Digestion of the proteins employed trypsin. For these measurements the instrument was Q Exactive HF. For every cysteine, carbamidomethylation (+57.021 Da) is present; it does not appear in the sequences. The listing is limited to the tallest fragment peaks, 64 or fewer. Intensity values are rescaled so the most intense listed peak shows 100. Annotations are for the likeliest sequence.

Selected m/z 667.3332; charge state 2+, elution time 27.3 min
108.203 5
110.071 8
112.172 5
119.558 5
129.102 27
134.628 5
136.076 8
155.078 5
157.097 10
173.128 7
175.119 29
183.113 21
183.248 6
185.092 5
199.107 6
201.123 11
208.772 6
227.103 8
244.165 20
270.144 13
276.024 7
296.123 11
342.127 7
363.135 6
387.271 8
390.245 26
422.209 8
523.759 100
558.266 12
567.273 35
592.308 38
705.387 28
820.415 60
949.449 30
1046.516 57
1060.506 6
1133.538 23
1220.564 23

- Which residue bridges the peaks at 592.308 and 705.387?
  The difference is 113.079, which corresponds to leucine or isoleucine (L/I), residue mass 113.084.

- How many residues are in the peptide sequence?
  Residues: 12.

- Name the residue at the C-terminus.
  R, that is, arginine.

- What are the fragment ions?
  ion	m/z
y1	175.119
y3	390.245
y5	592.308
y6	705.387
y7	820.415
y8	949.449
y9	1046.516
y9^2+	523.759
y10	1133.538
y10^2+	567.273
y11	1220.564
b2	201.123
y10-H2O^2+	558.266
b2-H2O	183.113
b3-H2O	270.144
a2	173.128
SP-CO internal	157.097
SP internal	185.092
PE-CO internal	199.107
PE internal	227.103
PED internal	342.127

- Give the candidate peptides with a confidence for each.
  ISSPEDISDSKR
Certainty: high